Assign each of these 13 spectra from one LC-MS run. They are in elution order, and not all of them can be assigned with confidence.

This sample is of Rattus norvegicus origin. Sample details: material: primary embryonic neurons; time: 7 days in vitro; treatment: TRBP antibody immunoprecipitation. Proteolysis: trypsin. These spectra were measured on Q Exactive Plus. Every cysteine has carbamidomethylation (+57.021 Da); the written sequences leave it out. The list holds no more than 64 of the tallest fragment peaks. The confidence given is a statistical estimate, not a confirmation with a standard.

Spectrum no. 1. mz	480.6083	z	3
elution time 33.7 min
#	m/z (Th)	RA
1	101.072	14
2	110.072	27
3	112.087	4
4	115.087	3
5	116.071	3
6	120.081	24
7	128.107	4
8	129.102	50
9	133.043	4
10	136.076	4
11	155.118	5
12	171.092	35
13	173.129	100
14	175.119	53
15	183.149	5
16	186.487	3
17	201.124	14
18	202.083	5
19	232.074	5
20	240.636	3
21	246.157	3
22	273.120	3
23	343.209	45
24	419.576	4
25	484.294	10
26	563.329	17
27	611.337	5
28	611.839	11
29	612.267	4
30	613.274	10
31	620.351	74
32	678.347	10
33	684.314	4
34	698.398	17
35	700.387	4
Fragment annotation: imm(Q) (101.072) | imm(R-NH3) (112.087) | a2 (173.129) | y1 (175.119) | b2 (201.124) | int NS (202.083) | int NSA (273.120) | y8++ (484.294) | y10++ (563.329) | y11-NH3++ (611.839) | y11++ (620.351) | y6 (698.398)
Best candidate: TVNSALRPNQAIR
Probability: 0.90
Could also be: none close
Modifications: none

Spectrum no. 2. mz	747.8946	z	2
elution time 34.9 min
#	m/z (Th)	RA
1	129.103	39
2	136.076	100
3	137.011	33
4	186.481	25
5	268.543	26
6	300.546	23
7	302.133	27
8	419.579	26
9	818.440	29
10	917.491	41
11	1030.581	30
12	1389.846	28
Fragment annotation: y1-H2O (129.103) | imm(Y) (136.076) | b3 (302.133) | y7 (818.440) | y8 (917.491) | y9 (1030.581)
Best candidate: ETAYIVERPSTTK
Probability: 0.90
Could also be: none close
Modifications: none

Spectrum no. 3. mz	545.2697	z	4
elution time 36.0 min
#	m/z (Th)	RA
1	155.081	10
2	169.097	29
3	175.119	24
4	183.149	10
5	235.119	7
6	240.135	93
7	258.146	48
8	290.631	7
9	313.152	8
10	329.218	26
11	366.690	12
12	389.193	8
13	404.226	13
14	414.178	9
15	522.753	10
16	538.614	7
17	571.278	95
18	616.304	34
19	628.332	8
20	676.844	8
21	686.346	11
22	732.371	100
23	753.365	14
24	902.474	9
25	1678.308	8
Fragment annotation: y1 (175.119) | int PSQ (313.152) | int PGPH (389.193) | y3 (404.226) | b4 (414.178) | y9++ (522.753) | y10++ (571.278) | y5 (616.304) | y6 (753.365)
Best candidate: MQGPPSQTPLPGPHHPDQTR
Probability: 0.90
Could also be: none close
Modifications: none

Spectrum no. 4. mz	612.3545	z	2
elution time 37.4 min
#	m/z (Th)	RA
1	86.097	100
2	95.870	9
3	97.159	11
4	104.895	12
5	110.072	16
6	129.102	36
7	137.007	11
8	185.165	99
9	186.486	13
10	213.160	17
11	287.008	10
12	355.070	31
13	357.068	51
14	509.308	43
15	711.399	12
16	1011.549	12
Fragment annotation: imm(L/I) (86.097) | y1-H2O (129.102) | a2 (185.165) | b2 (213.160) | y5 (509.308) | y7 (711.399) | y11 (1011.549)
Best candidate: LVGATATTPPAPK
Probability: 0.90
Could also be: none close
Modifications: none

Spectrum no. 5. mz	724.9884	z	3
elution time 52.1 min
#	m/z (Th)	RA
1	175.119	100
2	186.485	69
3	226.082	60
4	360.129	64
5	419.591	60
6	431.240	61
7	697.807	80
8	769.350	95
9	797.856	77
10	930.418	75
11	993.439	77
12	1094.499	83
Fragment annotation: y1 (175.119) | b2-H2O (226.082) | y13++ (697.807) | y7 (769.350) | y15++ (797.856) | y9 (993.439) | y10 (1094.499)
Best candidate: ENSTFSINDATSHTSTMSSR
Probability: 0.90
Could also be: none close
Modifications: none

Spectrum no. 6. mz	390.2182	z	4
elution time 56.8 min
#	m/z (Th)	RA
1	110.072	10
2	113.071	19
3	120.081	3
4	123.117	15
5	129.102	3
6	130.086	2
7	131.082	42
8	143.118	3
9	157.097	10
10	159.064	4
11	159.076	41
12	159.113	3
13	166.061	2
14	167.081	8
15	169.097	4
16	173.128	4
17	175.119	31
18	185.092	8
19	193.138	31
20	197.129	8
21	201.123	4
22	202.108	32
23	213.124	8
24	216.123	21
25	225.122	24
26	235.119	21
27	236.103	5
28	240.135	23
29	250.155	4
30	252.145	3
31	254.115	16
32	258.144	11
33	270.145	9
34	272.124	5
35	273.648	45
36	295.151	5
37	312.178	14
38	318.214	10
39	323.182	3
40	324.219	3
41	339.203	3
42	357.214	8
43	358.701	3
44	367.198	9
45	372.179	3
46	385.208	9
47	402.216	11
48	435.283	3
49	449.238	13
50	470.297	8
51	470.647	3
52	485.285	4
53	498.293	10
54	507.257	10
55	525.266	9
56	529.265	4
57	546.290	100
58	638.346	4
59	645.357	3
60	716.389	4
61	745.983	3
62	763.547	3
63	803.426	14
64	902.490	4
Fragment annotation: imm(H) (110.072) | a2 (131.082) | int PS-CO (157.097) | b2 (159.076) | int PS-H2O (167.081) | int SL-CO (173.128) | y1 (175.119) | int PS (185.092) | int VP (197.129) | int SL (201.123) | y3++ (225.122) | int PH (235.119) | int VSA-H2O (240.135) | int PSS-H2O (254.115) | int VSA (258.144) | int PSS (272.124) | y4++ (273.648) | y2-NH3 (295.151) | y2 (312.178) | y5++ (323.182) | int VSAV (357.214) | y6++ (358.701) | int PHH (372.179) | int PSSL (385.208) | y7++ (402.216) | y3 (449.238) | int PSSLL (498.293) | b6-H2O (525.266) | y4-NH3 (529.265) | y4 (546.290) | b7-H2O (638.346) | y5 (645.357) | y6 (716.389) | y7 (803.426) | y8 (902.490)
Best candidate: GTPSSLLVSAVPHHR
Probability: 0.99
Could also be: none close
Modifications: none

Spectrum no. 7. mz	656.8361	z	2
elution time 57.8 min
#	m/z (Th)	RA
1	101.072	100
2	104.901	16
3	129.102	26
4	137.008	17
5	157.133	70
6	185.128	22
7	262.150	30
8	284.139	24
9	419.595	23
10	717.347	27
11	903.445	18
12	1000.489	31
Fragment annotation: imm(Q) (101.072) | a2 (157.133) | b2 (185.128) | y2 (262.150) | int PW (284.139) | y7 (717.347) | y8 (903.445) | y9 (1000.489)
Best candidate: ALQPWASPAESR
Probability: 0.90
Could also be: none close
Modifications: none

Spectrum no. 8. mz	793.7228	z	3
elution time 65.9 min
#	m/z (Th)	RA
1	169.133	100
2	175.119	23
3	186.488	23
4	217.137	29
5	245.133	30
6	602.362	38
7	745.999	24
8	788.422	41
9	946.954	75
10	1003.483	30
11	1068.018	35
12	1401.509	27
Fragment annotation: y1 (175.119) | a2 (217.137) | b2 (245.133) | y6 (602.362) | y8 (788.422) | y18++ (946.954) | y19++ (1003.483) | y20++ (1068.018)
Best candidate: LMELSATRENETDTGEAGVSLR
Probability: 0.90
Could also be: none close
Modifications: none

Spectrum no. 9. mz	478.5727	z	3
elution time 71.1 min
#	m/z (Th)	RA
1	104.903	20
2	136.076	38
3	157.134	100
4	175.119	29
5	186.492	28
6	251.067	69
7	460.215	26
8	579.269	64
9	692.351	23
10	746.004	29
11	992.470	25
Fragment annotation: imm(Y) (136.076) | a2 (157.134) | y1 (175.119) | y4 (579.269) | y5 (692.351) | y7 (992.470)
Best candidate: ALQEHYIWSMR
Probability: 0.90
Could also be: none close
Modifications: none

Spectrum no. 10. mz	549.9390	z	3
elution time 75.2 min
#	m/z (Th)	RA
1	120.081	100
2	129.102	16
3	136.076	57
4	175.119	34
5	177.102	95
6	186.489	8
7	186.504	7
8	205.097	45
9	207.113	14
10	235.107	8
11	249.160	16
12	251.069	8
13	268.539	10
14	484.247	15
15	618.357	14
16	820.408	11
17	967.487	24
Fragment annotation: imm(F) (120.081) | imm(Y) (136.076) | y1 (175.119) | a2 (177.102) | b2 (205.097) | int AY-CO (207.113) | int AY (235.107) | y8++ (484.247) | y5 (618.357) | y7 (820.408) | y8 (967.487)
Best candidate: GFAYIEFSDKESVR
Probability: 0.90
Could also be: none close
Modifications: none

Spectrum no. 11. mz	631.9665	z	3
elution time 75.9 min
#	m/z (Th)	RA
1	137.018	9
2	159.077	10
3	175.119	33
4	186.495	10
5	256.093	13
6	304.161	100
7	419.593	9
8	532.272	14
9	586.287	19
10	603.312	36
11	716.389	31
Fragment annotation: b2 (159.077) | y1 (175.119) | b3-H2O (256.093) | y2 (304.161) | y4 (532.272) | y5-NH3 (586.287) | y5 (603.312) | y6 (716.389)
Best candidate: ASDAEIMSSQSALALDER
Probability: 0.90
Could also be: none close
Modifications: none

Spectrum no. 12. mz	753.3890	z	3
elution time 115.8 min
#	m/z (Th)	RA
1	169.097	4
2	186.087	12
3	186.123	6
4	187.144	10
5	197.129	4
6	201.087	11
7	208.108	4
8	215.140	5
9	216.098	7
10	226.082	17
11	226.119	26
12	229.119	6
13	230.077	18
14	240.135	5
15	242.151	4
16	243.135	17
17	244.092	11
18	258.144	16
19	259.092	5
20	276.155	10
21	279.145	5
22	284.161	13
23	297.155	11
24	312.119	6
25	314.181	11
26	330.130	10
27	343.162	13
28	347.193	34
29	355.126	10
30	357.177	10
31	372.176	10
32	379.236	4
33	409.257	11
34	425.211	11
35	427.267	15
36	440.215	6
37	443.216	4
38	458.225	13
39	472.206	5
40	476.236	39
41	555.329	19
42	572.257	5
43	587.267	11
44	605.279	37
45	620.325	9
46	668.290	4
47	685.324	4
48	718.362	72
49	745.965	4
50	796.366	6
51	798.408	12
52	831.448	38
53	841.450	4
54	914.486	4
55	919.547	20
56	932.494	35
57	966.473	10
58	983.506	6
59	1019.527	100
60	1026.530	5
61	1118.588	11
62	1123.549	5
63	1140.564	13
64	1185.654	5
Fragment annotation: b2 (186.087) | int TL-CO (187.144) | int TL-H2O (197.129) | int EA (201.087) | int TL (215.140) | int NE-CO (216.098) | int NE-H2O (226.082) | int LD (229.119) | int DN (230.077) | int LQ (242.151) | int EL (243.135) | int NE (244.092) | y2-H2O (258.144) | int EE (259.092) | y2 (276.155) | b3-NH3 (297.155) | int EEA-H2O (312.119) | b3 (314.181) | int EEA (330.130) | int LDN (343.162) | y3 (347.193) | int NEL (357.177) | int LEE (372.176) | b4-H2O (409.257) | b4 (427.267) | int LEEA (443.216) | y4-H2O (458.225) | int NELD (472.206) | y4 (476.236) | b5 (555.329) | y5-H2O (587.267) | y5 (605.279) | b11++ (620.325) | y6 (718.362) | b7 (798.408) | y7 (831.448) | y8-H2O (914.486) | y8 (932.494) | y9 (1019.527) | b9 (1026.530) | y10 (1118.588) | b10-NH3 (1123.549) | b10 (1140.564)
Best candidate: ANKLQNELDNVSTLLEEAEK
Probability: 0.99
Could also be: none close
Modifications: none

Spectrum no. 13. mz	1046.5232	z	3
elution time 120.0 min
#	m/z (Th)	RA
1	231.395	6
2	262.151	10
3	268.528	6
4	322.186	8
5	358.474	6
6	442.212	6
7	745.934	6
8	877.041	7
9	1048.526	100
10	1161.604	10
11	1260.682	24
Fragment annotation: y2 (322.186) | b5-H2O (442.212) | y9 (1048.526) | y10 (1161.604) | y11 (1260.682)
Best candidate: GTGMIGYFGHSLGQEQTIVLPAQGMIEFR
Probability: 0.60
Could also be: none close